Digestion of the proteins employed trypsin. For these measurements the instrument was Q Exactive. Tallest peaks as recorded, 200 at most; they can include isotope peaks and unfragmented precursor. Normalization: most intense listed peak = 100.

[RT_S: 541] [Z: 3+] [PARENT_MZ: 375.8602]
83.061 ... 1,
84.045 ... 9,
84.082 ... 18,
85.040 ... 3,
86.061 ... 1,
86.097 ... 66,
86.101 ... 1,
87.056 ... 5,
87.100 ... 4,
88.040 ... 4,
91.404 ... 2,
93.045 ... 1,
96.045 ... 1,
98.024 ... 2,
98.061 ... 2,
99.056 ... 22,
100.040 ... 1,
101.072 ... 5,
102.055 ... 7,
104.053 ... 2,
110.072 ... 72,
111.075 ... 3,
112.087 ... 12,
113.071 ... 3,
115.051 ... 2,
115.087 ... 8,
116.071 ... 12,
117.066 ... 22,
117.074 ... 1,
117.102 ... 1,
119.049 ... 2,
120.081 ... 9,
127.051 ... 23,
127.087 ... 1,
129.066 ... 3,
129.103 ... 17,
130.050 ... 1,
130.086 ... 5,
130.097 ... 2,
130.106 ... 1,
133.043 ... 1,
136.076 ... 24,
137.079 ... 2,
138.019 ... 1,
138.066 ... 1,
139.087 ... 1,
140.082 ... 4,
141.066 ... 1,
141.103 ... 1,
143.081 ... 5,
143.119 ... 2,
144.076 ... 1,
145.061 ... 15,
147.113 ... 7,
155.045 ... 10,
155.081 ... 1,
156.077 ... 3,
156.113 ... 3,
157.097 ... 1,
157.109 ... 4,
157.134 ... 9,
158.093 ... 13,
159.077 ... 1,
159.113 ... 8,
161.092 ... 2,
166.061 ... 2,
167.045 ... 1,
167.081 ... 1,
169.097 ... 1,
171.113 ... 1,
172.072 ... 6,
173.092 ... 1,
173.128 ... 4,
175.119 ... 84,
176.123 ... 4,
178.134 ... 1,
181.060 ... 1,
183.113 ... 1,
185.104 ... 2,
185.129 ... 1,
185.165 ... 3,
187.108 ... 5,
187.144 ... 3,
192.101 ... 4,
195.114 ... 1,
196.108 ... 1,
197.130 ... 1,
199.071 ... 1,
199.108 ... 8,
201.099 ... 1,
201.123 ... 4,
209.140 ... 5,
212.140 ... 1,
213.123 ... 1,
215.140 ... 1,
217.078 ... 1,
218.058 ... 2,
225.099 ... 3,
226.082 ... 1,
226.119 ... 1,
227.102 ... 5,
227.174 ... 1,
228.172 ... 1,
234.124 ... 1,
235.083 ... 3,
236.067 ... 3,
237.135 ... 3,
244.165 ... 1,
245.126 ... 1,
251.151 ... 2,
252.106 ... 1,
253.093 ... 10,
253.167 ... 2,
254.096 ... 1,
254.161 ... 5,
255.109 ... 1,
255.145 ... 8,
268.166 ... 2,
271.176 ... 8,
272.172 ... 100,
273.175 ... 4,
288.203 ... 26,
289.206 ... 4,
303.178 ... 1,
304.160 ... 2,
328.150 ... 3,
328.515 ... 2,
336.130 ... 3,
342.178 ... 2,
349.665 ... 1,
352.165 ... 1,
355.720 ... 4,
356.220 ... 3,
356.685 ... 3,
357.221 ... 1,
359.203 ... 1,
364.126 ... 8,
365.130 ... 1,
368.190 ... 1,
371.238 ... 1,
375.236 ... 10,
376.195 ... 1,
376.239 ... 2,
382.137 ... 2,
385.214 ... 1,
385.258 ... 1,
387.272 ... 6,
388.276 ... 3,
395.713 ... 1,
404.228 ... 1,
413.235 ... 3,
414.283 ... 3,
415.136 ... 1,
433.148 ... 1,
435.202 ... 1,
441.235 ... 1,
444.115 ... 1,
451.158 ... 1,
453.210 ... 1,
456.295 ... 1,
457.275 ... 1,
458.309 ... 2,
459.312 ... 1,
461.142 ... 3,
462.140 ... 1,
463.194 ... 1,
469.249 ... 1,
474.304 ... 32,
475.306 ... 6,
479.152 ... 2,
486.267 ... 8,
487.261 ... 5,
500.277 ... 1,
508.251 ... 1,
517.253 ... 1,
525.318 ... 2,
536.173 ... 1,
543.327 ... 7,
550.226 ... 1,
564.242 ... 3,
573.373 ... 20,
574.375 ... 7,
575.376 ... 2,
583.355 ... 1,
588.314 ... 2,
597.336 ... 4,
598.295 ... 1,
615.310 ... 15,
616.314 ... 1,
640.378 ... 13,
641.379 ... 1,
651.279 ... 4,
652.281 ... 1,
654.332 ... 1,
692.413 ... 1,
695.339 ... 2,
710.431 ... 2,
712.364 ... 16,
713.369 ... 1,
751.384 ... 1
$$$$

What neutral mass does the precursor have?
A neutral mass of 1124.559 Da follows from (m/z − 1.00728) × 3.

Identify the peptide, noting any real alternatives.
GNEDHVSVIR
Estimated probability: 99%

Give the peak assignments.
immonium E-H2O 84.045, immonium L/I 86.097, immonium N 87.056, immonium L/I iso1 87.100, immonium D 88.040, immonium E 102.055, immonium H 110.072, immonium H iso1 111.075, immonium R-NH3 112.087, a2 144.076, b2-NH3 155.045, y1-H2O 157.109, y1-NH3 158.093, b2 172.072, y1 175.119, y1 iso1 176.123, y2-NH3 271.176, y2 288.203, y2 iso1 289.206, int. DHV 352.165, y6 2+ 355.720, y6 2+ iso1 356.220, int. EDH-H2O 364.126, int. EDH-H2O iso1 365.130, int. EDH 382.137, y3 387.272, y3 iso1 388.276, y7-H2O 2+ 404.228, y7 2+ 413.235, y4-H2O 456.295, y4-NH3 457.275, y4 474.304, y4 iso1 475.306, b5-NH3 536.173, y5 573.373, y5 iso1 574.375, y5 iso2 575.376, y6 710.431

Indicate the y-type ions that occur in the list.
y1, y2, y3, y4, y5, y6 and y7.